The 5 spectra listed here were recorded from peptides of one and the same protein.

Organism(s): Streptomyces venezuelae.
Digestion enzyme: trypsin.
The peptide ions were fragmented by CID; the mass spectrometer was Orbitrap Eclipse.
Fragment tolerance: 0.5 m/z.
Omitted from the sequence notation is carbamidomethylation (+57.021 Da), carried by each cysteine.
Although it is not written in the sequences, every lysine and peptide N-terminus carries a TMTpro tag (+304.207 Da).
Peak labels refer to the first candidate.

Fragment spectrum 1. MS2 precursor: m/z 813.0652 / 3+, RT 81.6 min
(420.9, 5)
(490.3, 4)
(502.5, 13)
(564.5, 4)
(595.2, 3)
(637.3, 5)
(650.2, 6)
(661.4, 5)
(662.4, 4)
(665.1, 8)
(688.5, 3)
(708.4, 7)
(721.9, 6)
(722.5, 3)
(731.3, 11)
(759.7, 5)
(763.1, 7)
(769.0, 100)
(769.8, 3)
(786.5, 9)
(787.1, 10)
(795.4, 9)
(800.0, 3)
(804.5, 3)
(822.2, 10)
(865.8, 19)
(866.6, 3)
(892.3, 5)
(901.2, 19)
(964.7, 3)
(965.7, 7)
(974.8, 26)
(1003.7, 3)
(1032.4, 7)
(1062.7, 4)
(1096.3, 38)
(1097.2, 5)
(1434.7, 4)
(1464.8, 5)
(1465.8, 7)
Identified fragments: 420.9 -> b5++ | 490.3 -> y4+ | 502.5 -> b6++ | 637.3 -> y5+ | 665.1 -> b9++ | 708.4 -> y6+ | 721.9 -> b10++ | 786.5 -> b11++ | 795.4 -> y7+ | 822.2 -> b12++ | 865.8 -> b13++ | 901.2 -> b14++ | 965.7 -> b15-H2O++ | 974.8 -> b15++ | 1003.7 -> b6+ | 1032.4 -> b16++ | 1096.3 -> b17++ | 1434.7 -> y13+
Best candidate: VLHDAYPDLNEASAFDQID (0.99)

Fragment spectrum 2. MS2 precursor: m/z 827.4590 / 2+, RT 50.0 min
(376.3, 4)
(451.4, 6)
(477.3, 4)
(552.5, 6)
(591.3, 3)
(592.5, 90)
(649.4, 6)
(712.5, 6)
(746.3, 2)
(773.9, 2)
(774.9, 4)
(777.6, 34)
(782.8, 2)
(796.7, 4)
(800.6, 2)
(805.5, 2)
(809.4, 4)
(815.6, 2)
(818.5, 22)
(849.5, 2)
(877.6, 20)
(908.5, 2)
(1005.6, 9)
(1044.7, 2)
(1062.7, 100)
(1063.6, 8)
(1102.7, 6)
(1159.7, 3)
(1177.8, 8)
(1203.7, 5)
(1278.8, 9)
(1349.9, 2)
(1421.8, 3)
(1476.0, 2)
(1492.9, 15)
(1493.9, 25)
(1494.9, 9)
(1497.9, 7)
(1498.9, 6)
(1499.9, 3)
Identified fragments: 376.3 -> b1+ | 451.4 -> y1+ | 477.3 -> b2+ | 552.5 -> y2+ | 592.5 -> b3+ | 649.4 -> b4+ | 777.6 -> y4+ | 818.5 -> prec-H2O++ | 849.5 -> a6+ | 877.6 -> b6+ | 908.5 -> y5+ | 1005.6 -> y6+ | 1044.7 -> y7-H2O+ | 1062.7 -> y7+ | 1063.6 -> y7+ isotope | 1102.7 -> b8+ | 1159.7 -> y8-H2O+ | 1177.8 -> y8+ | 1203.7 -> b9+ | 1278.8 -> y9+
Best candidate: ATDGPMPQTK (0.99)

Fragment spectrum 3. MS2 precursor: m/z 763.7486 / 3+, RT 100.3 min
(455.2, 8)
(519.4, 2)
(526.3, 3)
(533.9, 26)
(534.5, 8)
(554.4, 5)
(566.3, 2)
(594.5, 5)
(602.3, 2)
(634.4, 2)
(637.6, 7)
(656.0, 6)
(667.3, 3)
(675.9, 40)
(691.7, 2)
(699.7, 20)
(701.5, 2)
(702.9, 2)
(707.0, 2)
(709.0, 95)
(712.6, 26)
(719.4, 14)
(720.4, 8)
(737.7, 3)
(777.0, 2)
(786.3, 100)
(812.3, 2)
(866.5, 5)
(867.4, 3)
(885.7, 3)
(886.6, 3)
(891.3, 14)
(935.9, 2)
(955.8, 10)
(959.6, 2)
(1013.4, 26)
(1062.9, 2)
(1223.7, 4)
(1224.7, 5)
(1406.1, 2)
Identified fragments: 519.4 -> b2+ | 533.9 -> b4++ | 634.4 -> b3+ | 656.0 -> b6++ | 712.6 -> b7++ | 719.4 -> y6+ | 720.4 -> y6+ isotope | 777.0 -> b8-H2O++ | 786.3 -> b8++ | 866.5 -> y7+ | 867.4 -> y7+ isotope | 891.3 -> b10++ | 955.8 -> b11++ | 1013.4 -> b12++ | 1223.7 -> y10+
Best candidate: DVDKPFLM[Oxidation]PIEDVF (0.99)

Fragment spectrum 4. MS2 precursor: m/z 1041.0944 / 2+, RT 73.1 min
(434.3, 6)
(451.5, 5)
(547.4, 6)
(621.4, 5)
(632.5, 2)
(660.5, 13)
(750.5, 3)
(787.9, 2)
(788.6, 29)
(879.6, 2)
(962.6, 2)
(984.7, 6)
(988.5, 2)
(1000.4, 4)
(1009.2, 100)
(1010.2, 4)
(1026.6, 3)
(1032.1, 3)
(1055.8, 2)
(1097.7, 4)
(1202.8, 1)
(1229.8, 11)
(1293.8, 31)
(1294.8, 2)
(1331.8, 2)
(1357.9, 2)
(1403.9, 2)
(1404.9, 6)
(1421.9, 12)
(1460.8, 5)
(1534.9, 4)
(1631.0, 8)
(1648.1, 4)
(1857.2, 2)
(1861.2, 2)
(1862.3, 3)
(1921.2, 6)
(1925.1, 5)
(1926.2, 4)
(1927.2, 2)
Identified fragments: 434.3 -> b1+ | 451.5 -> y1+ | 621.4 -> y3+ | 632.5 -> a3+ | 660.5 -> b3+ | 750.5 -> y4+ | 788.6 -> b4+ | 879.6 -> y5+ | 984.7 -> b6+ | 1026.6 -> y6+ | 1032.1 -> prec-H2O++ | 1055.8 -> b7+ | 1097.7 -> y7+ | 1202.8 -> b8+ | 1293.8 -> y9+ | 1294.8 -> y9+ isotope | 1331.8 -> b9+ | 1403.9 -> y10-H2O+ | 1404.9 -> y10-NH3+ | 1421.9 -> y10+ | 1460.8 -> b10+ | 1534.9 -> y11+ | 1648.1 -> y12+
Best candidate: ELIQPVAM[Oxidation]EEGLK (0.99)

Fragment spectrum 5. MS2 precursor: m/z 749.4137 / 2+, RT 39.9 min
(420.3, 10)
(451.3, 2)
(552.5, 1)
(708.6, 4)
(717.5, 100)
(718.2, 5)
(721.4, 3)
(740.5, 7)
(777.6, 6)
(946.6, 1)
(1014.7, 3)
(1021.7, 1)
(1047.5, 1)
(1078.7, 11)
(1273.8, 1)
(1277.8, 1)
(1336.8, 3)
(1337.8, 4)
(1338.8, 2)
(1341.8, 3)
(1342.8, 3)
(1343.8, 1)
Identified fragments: 420.3 -> b1+ | 451.3 -> y1+ | 552.5 -> y2+ | 721.4 -> b4+ | 740.5 -> prec-H2O++ | 777.6 -> y4+ | 946.6 -> b6+ | 1047.5 -> b7+ | 1078.7 -> y7+
Best candidate: DGPM[Oxidation]PQTK (0.99)

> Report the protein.
Elongation factor Tu (tuf, A0A5P2BKF2).

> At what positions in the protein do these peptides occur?
VLHDAYPDLNEASAFDQID (35-53), ATDGPMPQTK (110-119), DGPMPQTK (112-119), DVDKPFLMPIEDVF (208-221), ELIQPVAMEEGLK (365-377).

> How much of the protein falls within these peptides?
Coverage 14% (56/397 residues).